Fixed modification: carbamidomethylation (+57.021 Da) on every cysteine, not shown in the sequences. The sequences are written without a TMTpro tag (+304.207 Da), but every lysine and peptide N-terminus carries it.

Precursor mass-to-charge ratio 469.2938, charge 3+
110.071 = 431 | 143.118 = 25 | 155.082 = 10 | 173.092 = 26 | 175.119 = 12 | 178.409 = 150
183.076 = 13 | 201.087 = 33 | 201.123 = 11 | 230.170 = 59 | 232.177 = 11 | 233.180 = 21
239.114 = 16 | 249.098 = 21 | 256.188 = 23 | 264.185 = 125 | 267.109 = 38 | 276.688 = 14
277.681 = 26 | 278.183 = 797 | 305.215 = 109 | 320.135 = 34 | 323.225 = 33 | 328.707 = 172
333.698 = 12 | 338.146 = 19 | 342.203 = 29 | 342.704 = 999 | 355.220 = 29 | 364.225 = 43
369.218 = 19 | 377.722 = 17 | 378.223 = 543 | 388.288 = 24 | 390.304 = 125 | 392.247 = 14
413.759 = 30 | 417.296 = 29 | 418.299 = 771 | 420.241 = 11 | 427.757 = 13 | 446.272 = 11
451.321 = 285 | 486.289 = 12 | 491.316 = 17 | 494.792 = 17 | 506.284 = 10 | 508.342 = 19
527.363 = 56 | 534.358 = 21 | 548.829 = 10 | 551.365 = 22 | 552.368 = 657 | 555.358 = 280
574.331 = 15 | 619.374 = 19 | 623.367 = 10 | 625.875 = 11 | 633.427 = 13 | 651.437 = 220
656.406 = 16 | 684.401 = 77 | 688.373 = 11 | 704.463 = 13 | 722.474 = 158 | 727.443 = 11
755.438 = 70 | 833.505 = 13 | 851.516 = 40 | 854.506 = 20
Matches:
#1 IHEAVTK: 0.99
Formula: C51[13C]14H110N12[15N]4O17
Calculated mass: 1404.8586 Da
Mass error: +0.7 ppm
Matched intensity: 85%
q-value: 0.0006
Protein: Aspartate aminotransferase, cytoplasmic (GOT1, P17174)
Residues: 405-411
Species: Homo sapiens
Precursor neutral mass: 1404.860 Da
Peptide ends: one end was not made by the enzyme
Order taken from the database: none
Peak labels: 451.321 (y1 +K), 552.368 (y2 +T), 276.688 (y2^2), 651.437 (y3 +V), 722.474 (y4 +A), 851.516 (y5 +E), 494.792 (y6^2 +H), 418.299 (b1 +I), 555.358 (b2 +H), 278.183 (b2^2), 684.401 (b3 +E), 342.704 (b3^2), 755.438 (b4 +A), 378.223 (b4^2), 854.506 (b5 +V), 427.757 (b5^2), 534.358 (y2-H2O), 633.427 (y3-H2O), 704.463 (y4-H2O), 833.505 (y5-H2O), 333.698 (b3-H2O^2), 369.218 (b4-H2O^2), 390.304 (a1), 527.363 (a2), 656.406 (a3), 727.443 (a4), 173.092 (int. EA-CO), 183.076 (int. EA-H2O), 201.087 (int. EA), 201.123 (int. VT), 239.114 (int. HE-CO), 249.098 (int. HE-H2O), 267.109 (int. HE), 320.135 (int. HEA-H2O), 338.146 (int. HEA), 110.071 (imm(H)), 305.215 (intact tag)

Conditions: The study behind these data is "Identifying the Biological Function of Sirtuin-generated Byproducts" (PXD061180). Derived from Homo sapiens. Sample conditions: strain: HCT116; material: cell lysate; extract: soluble fraction after 48-58 °C heat gradient; multiplexed treatments: water control, O-acetyl-ADP-ribose, ADP-ribose, nicotinamide, NAD, AMP (1 mM each). Proteins were subjected to digestion with trypsin. Note that the data were acquired on Orbitrap Fusion Lumos with HCD fragmentation.